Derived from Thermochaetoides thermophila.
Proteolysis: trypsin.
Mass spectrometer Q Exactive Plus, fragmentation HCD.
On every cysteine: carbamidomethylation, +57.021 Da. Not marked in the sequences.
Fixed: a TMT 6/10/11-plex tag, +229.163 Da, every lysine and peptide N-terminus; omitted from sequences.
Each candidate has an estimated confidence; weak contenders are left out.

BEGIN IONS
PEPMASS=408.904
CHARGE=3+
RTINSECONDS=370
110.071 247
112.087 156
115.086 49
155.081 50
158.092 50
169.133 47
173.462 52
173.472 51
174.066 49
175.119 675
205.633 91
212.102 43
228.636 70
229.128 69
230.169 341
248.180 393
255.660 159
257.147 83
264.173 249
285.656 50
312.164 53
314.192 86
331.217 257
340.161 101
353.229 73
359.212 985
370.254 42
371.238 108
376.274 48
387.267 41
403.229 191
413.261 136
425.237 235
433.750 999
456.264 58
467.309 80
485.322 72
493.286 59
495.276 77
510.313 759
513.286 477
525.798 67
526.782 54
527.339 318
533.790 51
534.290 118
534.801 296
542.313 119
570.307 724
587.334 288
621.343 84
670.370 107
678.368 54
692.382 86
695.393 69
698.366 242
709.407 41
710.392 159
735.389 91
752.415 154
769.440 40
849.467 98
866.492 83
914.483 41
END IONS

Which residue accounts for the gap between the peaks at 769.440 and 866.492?
The match is proline (P): gap 97.052, residue mass 97.053.

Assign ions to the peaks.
{"433.75": "y8²⁺", "359.21": "b1", "510.31": "y4-NH3", "570.31": "b4", "175.12": "y1", "513.29": "b3", "230.17": "whole tag", "527.34": "y4", "331.22": "y2", "264.17": "y4²⁺", "698.37": "b5", "425.24": "y8-NH3²⁺", "403.23": "precursor-NH3³⁺", "255.66": "y4-NH3²⁺", "112.09": "immonium R-NH3", "752.42": "y7-NH3", "413.26": "y3-NH3", "542.31": "a4", "670.37": "a5", "340.16": "internal PGGQ", "849.47": "y8-NH3", "314.19": "y2-NH3", "866.49": "y8", "495.28": "b3-H2O", "353.23": "internal PVR", "695.39": "y6-NH3", "525.80": "b8²⁺", "456.26": "b2", "155.08": "internal PG", "158.09": "y1-NH3", "212.10": "internal PGG", "769.44": "y7"}

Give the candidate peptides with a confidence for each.
EPGGQPVRR (firm, 99%)

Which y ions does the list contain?
y1, y2, y4, y7 and y8.

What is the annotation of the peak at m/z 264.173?
Assignment for m/z 264.173: y4²⁺, i.e. the last 4 residues (PVRR), charge 2+.

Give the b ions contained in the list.
b1, b2, b3, b4, b5 and b8.

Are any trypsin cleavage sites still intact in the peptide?
Cleavage did not occur after R8; the total is 1.